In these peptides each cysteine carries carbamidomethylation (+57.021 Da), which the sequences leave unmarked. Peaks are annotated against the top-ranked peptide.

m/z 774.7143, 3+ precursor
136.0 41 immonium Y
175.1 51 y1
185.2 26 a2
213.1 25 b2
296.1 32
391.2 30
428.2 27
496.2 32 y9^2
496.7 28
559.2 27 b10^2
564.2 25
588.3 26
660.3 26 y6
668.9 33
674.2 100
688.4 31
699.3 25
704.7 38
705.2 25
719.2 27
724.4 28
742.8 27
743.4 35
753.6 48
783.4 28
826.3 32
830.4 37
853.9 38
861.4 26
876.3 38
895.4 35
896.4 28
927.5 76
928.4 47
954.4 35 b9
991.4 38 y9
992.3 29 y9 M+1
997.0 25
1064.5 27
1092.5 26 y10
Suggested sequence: IVEQALQDGYLTPSM[Oxidation]EAEVGR
Assignment confidence: 0.90
Modified residues: oxidation on M15 | Molecular formula: C99H160N26O36S | Precursor mass error: +0.1 ppm | Matched intensity: 26% | Bond coverage: 7 of 20 | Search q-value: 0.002 | Protein's organism: Trichodesmium erythraeum | Measured neutral mass: 2321.121 Da | Order taken from the database: I1-V2, E3-G9, P13-M15, E16-G20

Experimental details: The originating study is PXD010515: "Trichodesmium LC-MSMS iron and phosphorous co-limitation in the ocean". The sample was sourced from Trichodesmium erythraeum IMS101. Protease for the digest: trypsin. Source instrument: Orbitrap Fusion. Fragment masses are of low resolution, good to about 0.5 m/z.